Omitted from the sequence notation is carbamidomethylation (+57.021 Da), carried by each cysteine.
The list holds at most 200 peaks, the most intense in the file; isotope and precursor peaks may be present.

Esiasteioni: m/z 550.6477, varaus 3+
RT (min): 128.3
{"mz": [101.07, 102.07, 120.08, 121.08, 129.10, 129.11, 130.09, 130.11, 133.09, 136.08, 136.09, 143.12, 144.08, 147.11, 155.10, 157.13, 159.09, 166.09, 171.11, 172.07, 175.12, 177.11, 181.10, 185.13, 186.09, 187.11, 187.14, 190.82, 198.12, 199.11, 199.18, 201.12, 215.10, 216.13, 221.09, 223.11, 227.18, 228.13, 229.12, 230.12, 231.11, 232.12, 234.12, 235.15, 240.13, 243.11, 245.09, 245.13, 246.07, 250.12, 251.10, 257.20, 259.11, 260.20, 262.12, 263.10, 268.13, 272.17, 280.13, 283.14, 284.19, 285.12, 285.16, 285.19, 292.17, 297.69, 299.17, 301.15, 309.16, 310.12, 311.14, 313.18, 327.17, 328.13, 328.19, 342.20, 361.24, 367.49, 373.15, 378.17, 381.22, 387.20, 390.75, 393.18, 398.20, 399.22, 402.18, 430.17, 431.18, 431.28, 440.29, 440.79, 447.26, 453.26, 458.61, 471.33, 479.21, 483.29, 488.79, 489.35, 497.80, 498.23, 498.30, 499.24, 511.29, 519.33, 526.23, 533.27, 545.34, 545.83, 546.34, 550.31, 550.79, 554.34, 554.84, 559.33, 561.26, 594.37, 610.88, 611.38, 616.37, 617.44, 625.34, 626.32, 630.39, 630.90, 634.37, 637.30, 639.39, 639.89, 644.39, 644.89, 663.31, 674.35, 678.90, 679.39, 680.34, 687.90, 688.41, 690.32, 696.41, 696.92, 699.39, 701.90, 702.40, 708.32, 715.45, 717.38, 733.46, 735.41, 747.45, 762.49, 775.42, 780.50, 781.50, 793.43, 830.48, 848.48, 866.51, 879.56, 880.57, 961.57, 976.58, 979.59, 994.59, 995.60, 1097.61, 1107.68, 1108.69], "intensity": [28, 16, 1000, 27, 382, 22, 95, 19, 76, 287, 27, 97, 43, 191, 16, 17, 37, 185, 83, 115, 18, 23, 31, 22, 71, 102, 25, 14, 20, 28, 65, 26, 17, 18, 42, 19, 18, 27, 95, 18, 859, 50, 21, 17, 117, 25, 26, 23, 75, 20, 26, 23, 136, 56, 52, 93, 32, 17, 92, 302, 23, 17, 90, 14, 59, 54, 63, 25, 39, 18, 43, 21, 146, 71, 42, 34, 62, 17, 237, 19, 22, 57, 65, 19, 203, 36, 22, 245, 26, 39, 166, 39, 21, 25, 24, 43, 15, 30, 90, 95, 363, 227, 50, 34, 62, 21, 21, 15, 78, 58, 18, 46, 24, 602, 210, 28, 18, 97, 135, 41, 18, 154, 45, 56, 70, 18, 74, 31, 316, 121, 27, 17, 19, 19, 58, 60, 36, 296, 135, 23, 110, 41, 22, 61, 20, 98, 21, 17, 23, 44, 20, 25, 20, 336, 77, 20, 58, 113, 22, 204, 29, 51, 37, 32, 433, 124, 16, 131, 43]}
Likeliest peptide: (-17.03)-QFNGLLDVYKKTLK [tentative] or (-17.03)-QFNGLIDVYKKTLK [tentative]
The I/L forms fit the peaks equally well.
Identified fragments under the best match: 120.08 imm(F), 231.11 a2+, 554.34 y9++, 994.59 y8+, 129.10 y1-H2O+, 497.80 y8++, 780.50 y6+, 639.39 y11++, 687.90 y12-NH3++, 136.08 imm(Y), 430.17 b4+, 373.15 b3+, 554.84 y9++ iso1, 879.56 y7+, 147.11 y1+, 440.29 y7++, 617.44 y5+, 259.11 b2+, 610.88 y10++, 688.41 y12-NH3++ iso1, 1107.68 y9+, 995.60 y8+ iso1, 639.89 y11++ iso1, 172.07 int. NG, 696.41 y12++, 187.11 int. DV-CO, 143.12 int. GL-CO, 229.12 int. LD, 130.09 y1-NH3+, 285.16 int. NGL, 488.79 y8-H2O++, 171.11 int. GL, 545.34 y9-H2O++, 781.50 y6+ iso1, 630.39 y11-H2O++, 199.18 int. LL-CO, 390.75 y6++, 361.24 y3+, 292.17 int. YK, 260.20 y2+, 262.12 int. FN, 232.12 a2+ iso1, 498.30 y8++ iso1, 144.08 int. NG-CO, 471.33 y4-H2O+, 1108.69 y9+ iso1, 328.19 int. LDV, 611.38 y10++ iso1, 431.28 y7-H2O++, 440.79 y7++ iso1, 976.58 y8-H2O+, 399.22 int. GLLD, 342.20 int. LLD, 880.57 y7+ iso1, 101.07 imm(Q), 121.08 imm(F) iso1, 431.18 b4+ iso1, 201.12 int. LD-CO, 762.49 y6-H2O+, 284.19 int. GLL, 257.20 int. KK, 519.33 int. VYKK, 526.23 b5-NH3+, 234.12 int. FN-CO, 130.11 y1-H2O+ iso1, 227.18 int. LL, 215.10 int. DV

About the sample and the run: Sample source (organism): Saccharomyces cerevisiae. Sample conditions: material: mitochondria. enzyme=trypsin. Spectra were acquired on Orbitrap Exploris 480.